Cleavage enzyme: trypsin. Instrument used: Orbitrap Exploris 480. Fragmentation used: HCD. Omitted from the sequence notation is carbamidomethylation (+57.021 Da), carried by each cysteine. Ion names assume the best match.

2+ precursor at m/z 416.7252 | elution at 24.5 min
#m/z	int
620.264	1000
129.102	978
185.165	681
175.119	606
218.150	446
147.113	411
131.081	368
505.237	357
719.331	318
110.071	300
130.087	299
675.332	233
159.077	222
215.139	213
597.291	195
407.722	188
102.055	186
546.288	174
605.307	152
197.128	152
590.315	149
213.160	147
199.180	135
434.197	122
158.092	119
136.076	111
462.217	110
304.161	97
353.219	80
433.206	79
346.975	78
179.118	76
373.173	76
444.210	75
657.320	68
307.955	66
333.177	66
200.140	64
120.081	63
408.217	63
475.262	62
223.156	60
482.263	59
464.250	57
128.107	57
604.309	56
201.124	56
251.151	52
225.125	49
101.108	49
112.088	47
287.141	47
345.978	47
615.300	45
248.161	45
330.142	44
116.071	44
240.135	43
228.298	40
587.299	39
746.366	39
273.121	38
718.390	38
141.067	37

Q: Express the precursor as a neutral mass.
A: Mass (neutral) 831.436 Da, computed as (m/z − 1.00728) × 2.

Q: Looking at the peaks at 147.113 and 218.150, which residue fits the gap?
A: Taking the difference yields 71.037, in agreement with alanine (A), residue mass 71.037.

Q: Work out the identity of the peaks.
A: y1 (147.11), y2 (218.15), b3 (373.17), b5 (615.30), y1-H2O (129.10), y1-NH3 (130.09), y2-H2O (200.14), y2-NH3 (201.12), b2-H2O (240.14), b5-H2O (597.29), a1 (102.06), precursor-H2O++ (407.72), precursor-NH3++ (408.22), immonium K (101.11)

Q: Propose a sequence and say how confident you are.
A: EKDIEAK [good, 85%]
Probable co-eluting peptide: SAELEER (2+, m/z 417.20): b2 (159.08), y1 (175.12), y2 (304.16), y3 (433.21), y4 (546.29), y5 (675.33), y6 (746.37)